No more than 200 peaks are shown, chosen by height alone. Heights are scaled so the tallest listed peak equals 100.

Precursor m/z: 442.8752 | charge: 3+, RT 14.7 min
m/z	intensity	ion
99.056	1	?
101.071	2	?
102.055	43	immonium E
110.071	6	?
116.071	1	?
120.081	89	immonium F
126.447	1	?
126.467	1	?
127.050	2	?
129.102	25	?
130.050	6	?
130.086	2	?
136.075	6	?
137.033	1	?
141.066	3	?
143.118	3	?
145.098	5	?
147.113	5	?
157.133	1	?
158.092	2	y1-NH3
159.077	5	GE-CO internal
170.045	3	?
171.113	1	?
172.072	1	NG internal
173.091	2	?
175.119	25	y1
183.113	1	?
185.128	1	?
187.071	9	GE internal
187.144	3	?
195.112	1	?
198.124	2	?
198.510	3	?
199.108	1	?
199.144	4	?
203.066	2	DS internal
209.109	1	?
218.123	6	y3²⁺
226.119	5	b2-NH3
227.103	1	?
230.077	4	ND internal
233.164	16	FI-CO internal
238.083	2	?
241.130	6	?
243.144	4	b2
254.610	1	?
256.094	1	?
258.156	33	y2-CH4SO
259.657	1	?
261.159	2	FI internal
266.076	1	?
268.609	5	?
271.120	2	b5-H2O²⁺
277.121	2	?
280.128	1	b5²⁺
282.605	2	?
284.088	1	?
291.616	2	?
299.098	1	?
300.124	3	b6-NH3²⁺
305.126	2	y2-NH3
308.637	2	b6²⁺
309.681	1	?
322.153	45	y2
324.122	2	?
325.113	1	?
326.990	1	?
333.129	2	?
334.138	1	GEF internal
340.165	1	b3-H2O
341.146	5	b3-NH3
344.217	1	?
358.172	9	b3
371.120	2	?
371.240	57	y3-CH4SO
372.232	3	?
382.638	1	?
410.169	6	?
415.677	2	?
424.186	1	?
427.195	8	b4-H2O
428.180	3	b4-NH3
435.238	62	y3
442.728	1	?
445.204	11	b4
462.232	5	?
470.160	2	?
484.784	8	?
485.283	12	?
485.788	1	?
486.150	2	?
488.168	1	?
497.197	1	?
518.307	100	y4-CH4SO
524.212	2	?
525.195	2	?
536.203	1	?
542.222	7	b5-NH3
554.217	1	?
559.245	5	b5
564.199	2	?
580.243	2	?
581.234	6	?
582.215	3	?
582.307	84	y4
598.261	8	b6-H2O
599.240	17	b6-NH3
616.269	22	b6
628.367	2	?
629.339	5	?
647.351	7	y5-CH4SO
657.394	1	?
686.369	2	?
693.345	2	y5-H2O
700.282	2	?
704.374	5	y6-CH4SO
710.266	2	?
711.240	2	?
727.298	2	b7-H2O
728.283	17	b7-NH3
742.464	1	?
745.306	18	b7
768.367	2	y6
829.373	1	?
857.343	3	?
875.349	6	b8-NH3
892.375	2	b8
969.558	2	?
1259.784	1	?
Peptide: KNDSNGEFIM[Oxidation]R, probability 99%
Mods: oxidation on M10; Precursor error: +0.3 ppm; Explained intensity: 77%; Backbone bonds with an ion: 9 of 10; Protein: Ribosome maturation protein SDO1/SBDS N-terminal domain-containing protein (SMACR_04847, A5AC82); Residues: 103-113; Taxon: Sordaria macrospora; Order taken from the database: K1-N2

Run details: The origin of the sample is Sordaria macrospora. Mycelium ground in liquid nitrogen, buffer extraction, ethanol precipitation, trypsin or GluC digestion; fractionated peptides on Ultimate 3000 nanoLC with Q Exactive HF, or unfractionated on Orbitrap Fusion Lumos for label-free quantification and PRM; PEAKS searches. Sample conditions: strain: R19027 (wild type); genotype: wild type; genome: PRJNA391581; material: mycelium; time: 7 days; medium: BMM liquid medium; method: trypsin digestion, pH 8. Proteins were digested with trypsin.